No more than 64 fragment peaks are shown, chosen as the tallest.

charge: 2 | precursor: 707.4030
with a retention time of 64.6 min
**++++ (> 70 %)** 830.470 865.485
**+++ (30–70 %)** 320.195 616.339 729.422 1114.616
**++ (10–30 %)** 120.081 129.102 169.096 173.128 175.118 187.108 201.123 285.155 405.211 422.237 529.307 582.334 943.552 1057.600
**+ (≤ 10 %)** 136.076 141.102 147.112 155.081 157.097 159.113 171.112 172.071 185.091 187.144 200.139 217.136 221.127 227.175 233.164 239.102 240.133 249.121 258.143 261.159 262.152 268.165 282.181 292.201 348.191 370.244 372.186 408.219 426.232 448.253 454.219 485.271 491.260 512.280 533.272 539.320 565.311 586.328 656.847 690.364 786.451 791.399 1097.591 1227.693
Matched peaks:
- y1, 175.118
- y2, 262.152
- y5, 529.307
- y6, 616.339
- y7, 729.422
- y8, 830.470
- y9, 943.552
- y10, 1057.600
- y11, 1114.616
- y12, 1227.693
- b2, 187.108
- y5-NH3, 512.280
- y11-NH3, 1097.591
- b2-H2O, 169.096
- b3-H2O, 282.181
- a2, 159.113
- internal SP-CO, 157.097
- internal IG, 171.112
- internal GN, 172.071
- internal SI-CO, 173.128
- internal SP, 185.091
- internal SI, 201.123
- internal SIG-H2O, 240.133
- internal SIG, 258.143
- internal PAV, 268.165
- internal IGN, 285.155
- internal SIGN, 372.186
Rank 1: VSIGNITLSPAVSR
Est. probability: 99%
Theoretical neutral mass: 1412.7987 Da; Share of listed intensity explained: 55%; Protein: F-BAR domain only protein 2 (Fcho2, Q3UQN2); Organism: Mus musculus; Stretches of unproven order: V1-S2, P10-V12

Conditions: The sample was sourced from Mus musculus. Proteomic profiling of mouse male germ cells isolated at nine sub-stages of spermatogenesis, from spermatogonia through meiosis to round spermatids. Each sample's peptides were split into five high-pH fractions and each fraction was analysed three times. Recorded for this sample: material: male germ cells; fraction: fraction 5. Digestion of the proteins employed trypsin. The mass spectrometer used was Q Exactive HF, with HCD as the fragmentation method.